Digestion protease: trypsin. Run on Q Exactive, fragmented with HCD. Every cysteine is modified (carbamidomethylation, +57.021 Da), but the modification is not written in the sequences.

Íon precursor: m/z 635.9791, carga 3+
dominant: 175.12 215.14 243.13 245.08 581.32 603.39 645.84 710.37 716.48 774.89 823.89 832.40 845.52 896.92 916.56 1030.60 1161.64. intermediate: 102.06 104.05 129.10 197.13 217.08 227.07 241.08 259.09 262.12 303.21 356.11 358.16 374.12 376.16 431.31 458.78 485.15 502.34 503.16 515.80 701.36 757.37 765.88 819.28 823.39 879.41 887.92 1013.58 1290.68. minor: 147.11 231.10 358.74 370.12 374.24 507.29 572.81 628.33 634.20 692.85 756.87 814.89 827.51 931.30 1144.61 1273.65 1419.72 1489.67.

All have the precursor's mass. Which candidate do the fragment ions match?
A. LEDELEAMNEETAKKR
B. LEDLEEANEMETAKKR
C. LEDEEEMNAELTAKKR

C, sequence LEDEEEMNAELTAKKR.

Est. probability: 99%
Peaks accounted for:
- a2, 215.14
- y14²⁺, 832.40
- b2, 243.13
- y9, 1030.60
- y15²⁺, 896.92
- y8, 916.56
- y7, 845.52
- y6, 716.48
- y5, 603.39
- y12²⁺, 710.37
- y10, 1161.64
- int. ED, 245.08
- y11²⁺, 645.84
- y10²⁺, 581.32
- y1, 175.12
- y14-NH3²⁺, 823.89
- y13²⁺, 774.89
- imm. E, 102.06
- y15-H2O²⁺, 887.92
- int. EDEE, 503.16
- int. EDE, 374.12
- b3, 358.16
- y9²⁺, 515.80
- int. EE, 259.09
- y4, 502.34
- y13-H2O²⁺, 765.88
- int. ED-CO, 217.08
- y12-H2O²⁺, 701.36
- y11, 1290.68
- y2, 303.21
- y3, 431.31
- y14-H2O²⁺, 823.39
- int. EDE-H2O, 356.11
- y9-NH3, 1013.58
- int. EE-H2O, 241.08
- int. ED-H2O, 227.07
- imm. M, 104.05
- y8²⁺, 458.78
- y9-NH3²⁺, 507.29
- y10-NH3, 1144.61
- y11-NH3, 1273.65
- int. EE-CO, 231.10
- y12, 1419.72
- y6²⁺, 358.74
- y10-NH3²⁺, 572.81
- y7-H2O, 827.51